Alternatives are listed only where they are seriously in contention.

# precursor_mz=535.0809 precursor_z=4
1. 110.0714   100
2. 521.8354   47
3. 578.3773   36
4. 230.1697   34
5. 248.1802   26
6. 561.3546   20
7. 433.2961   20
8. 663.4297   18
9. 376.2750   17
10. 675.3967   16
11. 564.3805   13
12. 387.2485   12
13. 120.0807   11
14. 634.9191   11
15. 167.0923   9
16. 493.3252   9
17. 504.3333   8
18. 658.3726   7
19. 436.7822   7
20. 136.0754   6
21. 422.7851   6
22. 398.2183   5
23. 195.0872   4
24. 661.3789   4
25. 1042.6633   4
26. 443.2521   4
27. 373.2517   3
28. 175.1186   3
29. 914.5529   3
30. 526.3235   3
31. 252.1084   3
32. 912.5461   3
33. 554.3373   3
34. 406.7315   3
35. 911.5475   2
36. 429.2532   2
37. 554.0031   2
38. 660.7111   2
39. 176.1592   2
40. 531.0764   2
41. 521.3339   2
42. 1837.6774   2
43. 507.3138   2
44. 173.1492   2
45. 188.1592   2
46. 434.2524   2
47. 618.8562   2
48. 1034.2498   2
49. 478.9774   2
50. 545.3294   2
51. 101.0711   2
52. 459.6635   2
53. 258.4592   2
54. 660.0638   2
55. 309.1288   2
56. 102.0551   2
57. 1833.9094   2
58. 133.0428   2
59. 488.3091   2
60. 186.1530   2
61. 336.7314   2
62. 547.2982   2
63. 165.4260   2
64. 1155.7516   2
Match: (tmt)-K(tmt)GEVLGLLGHNGAGK(tmt) [secure]
Mods: a TMT 6/10/11-plex tag on the N-terminus, a TMT 6/10/11-plex tag on K1 and a TMT 6/10/11-plex tag on K15 | Molecular formula: C87[13C]12H168N23[15N]3O25 | Calculated mass: 2136.2988 Da | Mass error: -2.0 ppm | Intensity explained: 74% | Backbone bonds with an ion: 12 of 14 | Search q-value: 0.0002 | Protein match: ATP-binding cassette sub-family A member 9 (Abca9, Q8K449) | Protein positions: 1317-1331 | Taxon: Mus musculus | Precursor neutral mass: 2136.294 Da | Stretches of unproven order: K1-E3
Ion assignments: 110.0714 (Imm-H); 521.8354 (b(6)^2); 578.3773 (b(7)^2); 230.1697 (cleaved tag); 561.3546 (y(4)); 433.2961 (y(2)); 663.4297 (b(9)^2); 376.2750 (y(1)); 675.3967 (y(5)); 387.2485 (b(3)^2); 634.9191 (b(8)^2); 167.0923 (internal-GH-CO); 493.3252 (b(5)^2); 504.3333 (y(3)); 658.3726 (y(5)-NH3); 436.7822 (b(4)^2); 398.2183 (y(6)-NH3^2); 195.0872 (internal-GH); 1042.6633 (b(6)); 526.3235 (b(11)^3); 252.1084 (internal-HN); 406.7315 (y(6)^2); 545.3294 (b(12)^3); 309.1288 (internal-GHN); 102.0551 (Imm-E); 488.3091 (b(10)^3); 1155.7516 (b(7))

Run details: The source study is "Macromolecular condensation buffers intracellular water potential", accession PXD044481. The sample was prepared from Mus musculus. Recorded for this sample: material: primary lung fibroblasts; tmt channels: control, hypoosmotic, hyperosmotic, low temperature, high temperature (duplicates) mixed in one run. Proteins were digested with trypsin. Instrument and fragmentation method: Q Exactive, HCD.